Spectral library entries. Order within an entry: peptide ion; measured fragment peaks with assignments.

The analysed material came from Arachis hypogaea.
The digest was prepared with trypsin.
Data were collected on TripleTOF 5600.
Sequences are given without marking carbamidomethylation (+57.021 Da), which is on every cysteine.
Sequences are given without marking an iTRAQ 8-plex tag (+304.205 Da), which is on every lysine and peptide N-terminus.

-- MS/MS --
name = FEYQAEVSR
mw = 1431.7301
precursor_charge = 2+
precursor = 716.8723
M/Z          RA [%]       label
136.075      7            imm Y
138.034      2
141.093      2
141.106      2
143.101      4
145.100      3
145.109      2
147.109      3
158.088      2
159.100      3
163.109      2
175.119      4            y1
201.181      14
203.185      4
205.189      2
219.191      7
221.193      3
245.125      2            y2-NH3
292.129      2
305.206      5
361.221      7            y3
363.148      2
392.246      2
424.281      3            a1
451.319      5
452.275      7            b1
490.261      2            y4
490.289      2
565.353      2
581.317      7            b2
700.869      2
744.365      2
852.417      8            y7
852.441      9
872.451      4            b4
943.478      2            b5
943.496      2
981.454      7            y8
981.510      4
982.482      3
1073.534     3
1128.487     6
1128.533     33
1128.581     5
1128.611     2
1129.512     7
1130.533     2
1171.598     2            b7
1212.545     2
1214.548     5
1214.582     3
1269.630     2
1272.633     3
1274.640     2
1286.665     2
1287.592     3
1287.638     2
1288.635     3
1288.664     3
1291.638     4
1292.667     2
1414.692     2
1432.730     100          precursor
1691.917     2
Certainty: confident

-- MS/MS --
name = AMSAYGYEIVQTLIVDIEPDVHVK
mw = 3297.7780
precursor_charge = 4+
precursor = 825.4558
M/Z          RA [%]       label
110.072      26           imm H
136.077      100          imm Y
143.102      20
145.105      21
185.166      23
187.144      20
193.099      20
199.184      19
201.124      38
201.182      31
203.184      18
212.105      39
213.089      37
215.142      44
219.196      26
227.177      15
229.124      18
230.120      24
237.133      18
243.138      16
259.098      16
305.220      20
311.173      36
328.191      49
343.196      15           internal QTL
350.136      16           internal GYE
376.252      45           b1
449.216      21           internal PDVH
451.317      92           y1
451.338      21
507.287      36           b2
550.376      31
550.393      33           y2
576.304      20           b3-H2O
594.328      24           b3
665.347      46           b4
665.372      53
687.434      31           y3
687.464      28
786.508      16           y4
828.394      16
828.408      17           b5
828.439      38
885.435      63           b6
885.465      74
886.423      20
905.433      15
998.567      36
998.595      42           y6
998.602      68
1020.519     23
1048.508     37           b7
1048.538     15
1149.589     15
1177.528     86
1177.565     78           b8
1177.591     54
1178.551     41
1290.627     30           b9
1290.655     33
1290.701     19
1355.788     14
1389.709     21           b10
1454.800     21           y10
Certainty: confident

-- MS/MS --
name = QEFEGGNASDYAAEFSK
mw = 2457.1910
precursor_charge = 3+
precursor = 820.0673
M/Z          RA [%]       label
102.055      17           imm E
136.077      82           imm Y
138.036      19
141.092      15
141.105      16
143.102      38
145.099      22
145.109      20
147.109      28
163.110      17
183.150      18
201.087      18
201.126      17
201.183      97
203.186      34
205.189      16
211.146      20
219.193      73
221.192      27
243.098      56
255.151      17
272.167      15
305.210      46
314.136      36
316.112      25
362.232      33
418.295      37
433.268      24           b1
443.180      20
451.317      100          y1
461.312      23
504.282      15
532.280      24
534.316      17           a2
538.351      40           y2
562.302      28
562.322      18           b2
621.429      17
632.381      91
632.412      48
660.354      37
685.408      22           y3
685.432      23
709.386      27           b3
719.381      22
731.441      26
731.469      30
807.473      15
838.434      30           b4
885.503      25           y5
956.552      19           y6
977.426      17
977.467      17
1018.518     18
1066.498     31           b7
1078.488     25
1078.535     20
1137.528     26           b8
1241.562     15
1339.555     18
1339.599     15           b10
1339.632     21
1638.893     32
1638.945     71
Certainty: confident

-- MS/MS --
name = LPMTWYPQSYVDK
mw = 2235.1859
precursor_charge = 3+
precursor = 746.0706
M/Z          RA [%]       label
110.075      6
130.070      6
136.077      43           imm Y
143.104      20
145.100      8
147.110      14
159.093      27           imm W
161.114      6
201.185      29
203.184      10
219.193      32
221.196      7
226.124      24
259.096      24
295.142      10           internal PQS-H2O
304.227      9
305.209      17
305.225      7
313.150      7            internal PQS
313.164      6
376.257      10
377.177      8
390.300      8            a1
418.298      100          b1
419.293      7
451.319      45           y1
532.337      7
566.341      27           y2
566.364      10
588.379      6
604.380      7
632.377      10
646.382      8            b3
646.409      10
663.373      7
665.408      14           y3
665.424      13
665.445      6
729.428      26           b4-H2O
828.496      7
836.427      7
905.540      6
915.489      17
915.521      29           y5
933.508      12           b5
933.556      8
934.528      7
945.498      6
986.586      8
986.607      7
1038.554     6
1085.631     7
1096.540     9
1096.577     31           b6
1096.620     12
1122.611     8            y7-H2O
1140.609     25
1140.621     18           y7
1140.651     18
1186.671     6
1303.701     6            y8
1471.846     6
1488.884     28
1489.858     19
Certainty: confident

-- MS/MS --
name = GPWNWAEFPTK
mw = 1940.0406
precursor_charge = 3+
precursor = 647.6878
M/Z          RA [%]       label
110.074      6
130.065      40
132.083      11
136.076      7
141.097      13
143.103      16
145.106      11
147.108      10
159.092      92           imm W
161.110      5
171.114      11
175.121      8
187.087      5
201.087      6            internal AE
201.183      43
203.186      14
219.191      26
221.197      11
249.125      6
258.125      8            internal WA
273.130      6
284.142      5
305.213      17           whole tag
315.179      7
362.231      62           b1
399.184      5
404.280      6
413.227      6
451.311      30           y1
451.328      27
473.238      5
518.310      11
518.333      11
552.343      7
552.366      30           y2
552.390      9
562.361      7
613.277      7
617.371      19           a3
631.414      12           y3-H2O
645.356      24           b3
645.392      8
649.419      95           y3
731.406      7
745.441      10
745.468      10
759.409      100          b4
759.436      23
760.450      5
766.457      8
766.485      6
796.486      12           y4
796.508      6
887.465      12
917.500      6
945.482      10           b5
945.503      6
945.514      8
949.455      6
971.498      6
996.589      5
1016.533     8            b6
1145.565     10           b7
1145.592     8
Certainty: confident

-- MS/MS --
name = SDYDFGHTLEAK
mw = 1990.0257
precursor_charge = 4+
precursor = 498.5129
M/Z          RA [%]       label
110.071      57           imm H
129.102      4
130.087      5
136.076      100          imm Y
139.086      4
141.098      7
143.102      8
145.102      5
145.110      5
147.109      8
149.117      4
152.607      4
153.108      40
167.092      13           internal GH-CO
178.061      4
187.144      5
193.110      5
195.088      20           internal GH
201.183      38
203.184      14
205.191      12
215.121      4
219.194      22
221.105      5            internal HT-H2O
221.195      7
223.202      6
233.095      4
235.109      7
239.116      10           internal HT
251.103      15           internal DY-CO
278.125      6            internal GHT-H2O
279.099      6            internal DY
296.137      9            internal GHT
305.213      9            whole tag
342.162      8
374.232      18           y4-NH3 2+
392.246      17           b1
425.198      4
429.193      7
443.209      6
451.317      39           y1
457.188      6
489.263      11           b2-H2O
506.263      5
507.272      86           b2
522.353      19           y2
540.223      4
549.761      5
558.225      5
605.274      9            b8-H2O 2+
614.278      4            b8 2+
633.379      4            y3-H2O
642.340      4            a3
651.380      6
651.403      10           y3
670.317      5
670.336      4            b3
764.474      7            y4
764.500      4
785.366      24           b4
865.523      5            y5
865.553      4
989.430      7
989.463      15           b6
Certainty: confident